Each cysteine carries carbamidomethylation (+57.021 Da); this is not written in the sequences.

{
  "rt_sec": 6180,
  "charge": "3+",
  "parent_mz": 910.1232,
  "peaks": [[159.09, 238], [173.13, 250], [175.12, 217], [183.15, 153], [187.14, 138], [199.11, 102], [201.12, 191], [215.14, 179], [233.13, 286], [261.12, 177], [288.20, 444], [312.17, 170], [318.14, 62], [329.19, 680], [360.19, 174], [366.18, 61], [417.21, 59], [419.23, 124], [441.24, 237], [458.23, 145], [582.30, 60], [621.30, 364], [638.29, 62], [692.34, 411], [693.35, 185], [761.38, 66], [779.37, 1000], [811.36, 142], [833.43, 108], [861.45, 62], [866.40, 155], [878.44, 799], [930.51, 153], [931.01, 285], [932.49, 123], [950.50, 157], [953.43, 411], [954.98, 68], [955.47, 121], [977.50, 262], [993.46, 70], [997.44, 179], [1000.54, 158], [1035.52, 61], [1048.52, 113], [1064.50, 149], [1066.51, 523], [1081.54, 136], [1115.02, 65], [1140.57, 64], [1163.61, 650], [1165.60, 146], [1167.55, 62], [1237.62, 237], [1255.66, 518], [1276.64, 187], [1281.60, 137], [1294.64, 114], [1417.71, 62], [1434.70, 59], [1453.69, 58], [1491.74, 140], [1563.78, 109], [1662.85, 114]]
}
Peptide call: SLSEGNIHDIPIGTGPYVVSAYEPGR
Chance of being right: 0.99
Elemental formula: C121H186N32O40; Explained intensity: 56%; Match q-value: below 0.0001; From protein: ABC transporter, periplasmic substrate-binding protein (SPO2066, Q5LRQ9); Position in protein: 205-230; Protein's organism: Ruegeria pomeroyi; Stretches of unproven order: S1-L2, S3-D9, P11-I12, G13-T14, P24-G25
Peak assignments: {"y7": 779.37, "y8": 878.44, "y3": 329.19, "b10": 1066.51, "y6": 692.34, "b9": 953.43, "y5": 621.30, "internal PY-28": 233.13, "y9": 977.50, "a2": 173.13, "y11": 1237.62, "y1": 175.12, "b2": 201.12, "b12": 1276.64, "internal PY": 261.12, "internal PYV": 360.19, "y3-17": 312.17, "y4": 458.23, "b15": 1491.74, "y12": 1294.64, "y16": 1662.85, "b10-18": 1048.52, "y10": 1140.57, "b14-17": 1417.71, "internal GPY": 318.14, "internal IHD": 366.18, "b14": 1434.70, "internal GPYV": 417.21}

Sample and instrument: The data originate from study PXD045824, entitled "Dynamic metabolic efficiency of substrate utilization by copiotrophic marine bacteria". Organisms in this study: Alteromonas macleodii and Ruegeria pomeroyi DSS-3. Proteins were cut into peptides with trypsin. Spectra from Orbitrap Fusion.